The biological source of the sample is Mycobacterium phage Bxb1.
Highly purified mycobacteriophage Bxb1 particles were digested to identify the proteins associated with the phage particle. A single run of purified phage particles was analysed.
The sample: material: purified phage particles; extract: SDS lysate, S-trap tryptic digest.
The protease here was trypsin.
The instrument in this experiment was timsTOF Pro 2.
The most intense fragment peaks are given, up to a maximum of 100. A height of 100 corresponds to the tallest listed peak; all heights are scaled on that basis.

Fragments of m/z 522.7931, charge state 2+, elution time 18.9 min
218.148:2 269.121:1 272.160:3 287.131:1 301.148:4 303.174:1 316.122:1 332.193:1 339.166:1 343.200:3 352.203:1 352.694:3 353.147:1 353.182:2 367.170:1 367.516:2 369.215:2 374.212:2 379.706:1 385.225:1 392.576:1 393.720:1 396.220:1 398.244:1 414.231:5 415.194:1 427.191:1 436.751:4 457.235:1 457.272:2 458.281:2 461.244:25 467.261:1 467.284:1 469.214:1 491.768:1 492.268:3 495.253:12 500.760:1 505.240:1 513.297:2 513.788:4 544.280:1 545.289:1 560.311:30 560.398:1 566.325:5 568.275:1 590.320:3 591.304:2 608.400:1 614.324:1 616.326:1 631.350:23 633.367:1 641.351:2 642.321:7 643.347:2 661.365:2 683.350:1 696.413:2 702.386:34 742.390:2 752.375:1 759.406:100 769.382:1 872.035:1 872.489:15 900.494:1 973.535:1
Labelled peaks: 303.17 y3 +GAR, 374.21 y4 +A, 461.24 y5 +S, 560.31 y6 +V, 631.35 y7 +A, 702.39 y8 +A, 759.41 y9 +G, 872.49 y10 +I, 436.75 y10++, 973.54 y11 +T, 343.20 b4, 414.23 b5 +A, 614.32 y7-NH3, 396.22 b5-H2O, 467.26 b6-H2O, 566.33 b7-H2O, 513.79 precursor-H2O++, 272.16 internal TIG, 287.13 internal SAGA
Candidate: ATIGAAVSAGAR (almost certain)
Molecular formula: C43H77N15O15
Mass error: -0.7 ppm
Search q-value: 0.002
Protein: Tapemeasure protein (22, Q9B099)
Protein positions: 437-448
Peptide ends: one end was not made by the enzyme
Stretches of unproven order: G10-R12